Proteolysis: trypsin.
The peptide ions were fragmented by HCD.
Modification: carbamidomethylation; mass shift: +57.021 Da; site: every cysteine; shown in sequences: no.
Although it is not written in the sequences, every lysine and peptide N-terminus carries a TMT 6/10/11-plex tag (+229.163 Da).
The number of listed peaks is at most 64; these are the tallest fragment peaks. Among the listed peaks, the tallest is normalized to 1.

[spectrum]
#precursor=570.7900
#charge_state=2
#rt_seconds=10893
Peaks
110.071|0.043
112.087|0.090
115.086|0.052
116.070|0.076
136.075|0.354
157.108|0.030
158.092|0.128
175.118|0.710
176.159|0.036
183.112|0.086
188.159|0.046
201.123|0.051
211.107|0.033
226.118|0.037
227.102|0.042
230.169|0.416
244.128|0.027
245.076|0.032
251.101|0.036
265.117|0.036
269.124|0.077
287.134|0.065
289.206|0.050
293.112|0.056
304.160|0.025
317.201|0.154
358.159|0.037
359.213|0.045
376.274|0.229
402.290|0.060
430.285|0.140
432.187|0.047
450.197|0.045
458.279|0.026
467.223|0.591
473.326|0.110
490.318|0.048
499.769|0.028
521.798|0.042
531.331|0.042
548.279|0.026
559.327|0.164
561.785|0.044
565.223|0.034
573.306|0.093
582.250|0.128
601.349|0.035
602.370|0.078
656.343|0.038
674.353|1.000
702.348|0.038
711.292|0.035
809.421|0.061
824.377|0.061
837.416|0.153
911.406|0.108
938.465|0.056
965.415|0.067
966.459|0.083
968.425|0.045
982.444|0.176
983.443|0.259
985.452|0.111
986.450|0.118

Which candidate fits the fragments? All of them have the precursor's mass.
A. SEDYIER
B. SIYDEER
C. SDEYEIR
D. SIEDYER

SIEDYER, option D.

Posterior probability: 99%
Fragment matches: 175.12 [y1], 304.16 [y2], 467.22 [y3], 582.25 [y4], 711.29 [y5], 824.38 [y6], 317.20 [b1], 430.29 [b2], 559.33 [b3], 674.35 [b4], 837.42 [b5], 966.46 [b6], 157.11 [y1-H2O], 158.09 [y1-NH3], 287.13 [y2-NH3], 450.20 [y3-NH3], 565.22 [y4-NH3], 656.34 [b4-H2O], 289.21 [a1], 402.29 [a2], 531.33 [a3], 809.42 [a5], 938.47 [a6], 561.79 [parent-H2O++], 245.08 [internal-ED], 265.12 [internal-YE-CO], 293.11 [internal-YE], 358.16 [internal-IED], 112.09 [Imm-R-NH3], 136.08 [Imm-Y], 230.17 [intact tag]